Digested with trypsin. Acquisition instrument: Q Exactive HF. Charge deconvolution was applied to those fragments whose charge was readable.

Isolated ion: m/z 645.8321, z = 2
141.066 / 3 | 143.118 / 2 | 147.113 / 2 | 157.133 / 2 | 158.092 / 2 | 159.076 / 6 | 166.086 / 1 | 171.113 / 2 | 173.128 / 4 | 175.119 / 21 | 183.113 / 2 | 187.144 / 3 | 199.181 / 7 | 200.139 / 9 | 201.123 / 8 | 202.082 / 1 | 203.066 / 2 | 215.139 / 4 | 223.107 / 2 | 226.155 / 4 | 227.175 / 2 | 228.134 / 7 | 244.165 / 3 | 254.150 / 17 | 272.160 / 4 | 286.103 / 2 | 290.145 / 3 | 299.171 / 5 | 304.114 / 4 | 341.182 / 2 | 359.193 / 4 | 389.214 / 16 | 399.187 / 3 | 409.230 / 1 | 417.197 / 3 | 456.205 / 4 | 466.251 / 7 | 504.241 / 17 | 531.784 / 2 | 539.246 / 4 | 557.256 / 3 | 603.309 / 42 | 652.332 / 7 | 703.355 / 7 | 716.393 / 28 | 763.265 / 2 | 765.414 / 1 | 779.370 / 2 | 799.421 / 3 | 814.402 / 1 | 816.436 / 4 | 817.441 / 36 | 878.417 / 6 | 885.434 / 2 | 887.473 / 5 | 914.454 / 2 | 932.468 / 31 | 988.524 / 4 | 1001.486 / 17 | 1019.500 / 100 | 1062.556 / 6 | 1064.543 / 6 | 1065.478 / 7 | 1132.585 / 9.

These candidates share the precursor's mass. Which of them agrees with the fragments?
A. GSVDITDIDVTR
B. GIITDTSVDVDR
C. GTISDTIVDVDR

C
Matched b and y ion counts: 1 for A, 6 for B and 13 for C.

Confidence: 99%
Peak identities: b2-18 (141.066); y1-17 (158.092); b2 (159.076); IS-28 internal (173.128); y1 (175.119); IS-18 internal (183.113); TI-28 internal (187.144); IS internal (201.123); SD internal (203.066); TI internal (215.139); a3 (244.165); b3-18 (254.150); b3 (272.160); SDT-18 internal (286.103); y2 (290.145); SDT internal (304.114); b4-18 (341.182); b4 (359.193); y3 (389.214); TISD internal (417.197); b5-18 (456.205); y4 (504.241); b6-18 (557.256); y5 (603.309); y6 (716.393); y7 (817.441); y8-18 (914.454); y8 (932.468); y9-18 (1001.486); y9 (1019.500); y10 (1132.585)